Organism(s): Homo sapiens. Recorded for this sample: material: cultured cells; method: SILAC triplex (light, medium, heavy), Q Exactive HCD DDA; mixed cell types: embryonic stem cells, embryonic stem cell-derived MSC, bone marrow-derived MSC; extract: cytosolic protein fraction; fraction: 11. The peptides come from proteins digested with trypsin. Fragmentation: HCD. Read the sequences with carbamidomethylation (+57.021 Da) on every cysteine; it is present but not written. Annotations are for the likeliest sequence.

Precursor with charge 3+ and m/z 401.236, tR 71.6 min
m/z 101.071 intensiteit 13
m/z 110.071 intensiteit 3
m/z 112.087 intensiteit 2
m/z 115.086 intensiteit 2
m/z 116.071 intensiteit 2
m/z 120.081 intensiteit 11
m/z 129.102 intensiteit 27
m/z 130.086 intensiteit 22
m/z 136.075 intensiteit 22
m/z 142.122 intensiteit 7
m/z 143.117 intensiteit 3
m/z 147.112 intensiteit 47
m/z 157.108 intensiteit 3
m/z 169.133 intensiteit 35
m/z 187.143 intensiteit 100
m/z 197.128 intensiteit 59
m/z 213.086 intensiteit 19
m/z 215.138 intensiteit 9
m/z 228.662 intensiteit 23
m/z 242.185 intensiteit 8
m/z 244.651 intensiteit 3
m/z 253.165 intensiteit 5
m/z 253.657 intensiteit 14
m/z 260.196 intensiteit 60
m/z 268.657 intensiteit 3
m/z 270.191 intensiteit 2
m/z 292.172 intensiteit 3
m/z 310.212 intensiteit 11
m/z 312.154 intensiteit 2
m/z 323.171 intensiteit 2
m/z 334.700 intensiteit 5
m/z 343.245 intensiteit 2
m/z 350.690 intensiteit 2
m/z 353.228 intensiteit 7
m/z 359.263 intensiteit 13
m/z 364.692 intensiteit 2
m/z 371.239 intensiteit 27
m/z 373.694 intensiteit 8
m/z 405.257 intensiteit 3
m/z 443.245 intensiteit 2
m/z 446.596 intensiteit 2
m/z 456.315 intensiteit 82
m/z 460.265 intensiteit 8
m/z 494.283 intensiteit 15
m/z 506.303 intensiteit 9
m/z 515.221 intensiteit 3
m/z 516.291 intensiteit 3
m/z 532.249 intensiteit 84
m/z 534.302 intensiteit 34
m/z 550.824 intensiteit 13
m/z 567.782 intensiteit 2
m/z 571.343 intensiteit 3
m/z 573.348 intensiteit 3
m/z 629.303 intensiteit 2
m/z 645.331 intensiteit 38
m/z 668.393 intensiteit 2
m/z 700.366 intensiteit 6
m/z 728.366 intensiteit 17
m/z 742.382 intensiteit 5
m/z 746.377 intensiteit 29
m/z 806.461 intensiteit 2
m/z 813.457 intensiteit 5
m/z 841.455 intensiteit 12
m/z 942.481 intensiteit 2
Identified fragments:
| m/z | ion |
|---|---|
| 147.112 | y_1 +K |
| 260.196 | y_2 +I |
| 359.263 | y_3 +V |
| 456.315 | y_4 +P |
| 228.662 | y_4++ |
| 571.343 | y_5 +D |
| 668.393 | y_6 +P |
| 334.700 | y_6++ |
| 494.283 | y_8++ +RY |
| 550.824 | y_9++ +I |
| 215.138 | b_2 +TI |
| 371.239 | b_3 +R |
| 534.302 | b_4 +Y |
| 746.377 | b_6 +PD |
| 373.694 | b_6++ |
| 129.102 | y_1-H2O |
| 130.086 | y_1-NH3 |
| 242.185 | y_2-H2O |
| 197.128 | b_2-H2O |
| 353.228 | b_3-H2O |
| 516.291 | b_4-H2O |
| 728.366 | b_6-H2O |
| 364.692 | b_6-H2O++ |
| 187.143 | a_2 |
| 343.245 | a_3 |
| 506.303 | a_4 |
| 213.086 | internal-PD |
| 270.191 | internal-IR |
| 310.212 | internal-PVI |
| 312.154 | internal-DPV |
| 532.249 | internal-RYPD |
| 112.087 | immonium R-NH3 |
| 136.075 | immonium Y |
Peptide: TIRYPDPVIK (99%)
PTMs: none
Formula: C56H92N14O15
Monoisotopic mass: 1200.6867 Da
Share of listed intensity explained: 79%
Bond coverage: 9 of 9
Protein match: Small ribosomal subunit protein eS4, Y isoform 1 (RPS4Y1, P22090)
Protein positions: 146-155
Species: Homo sapiens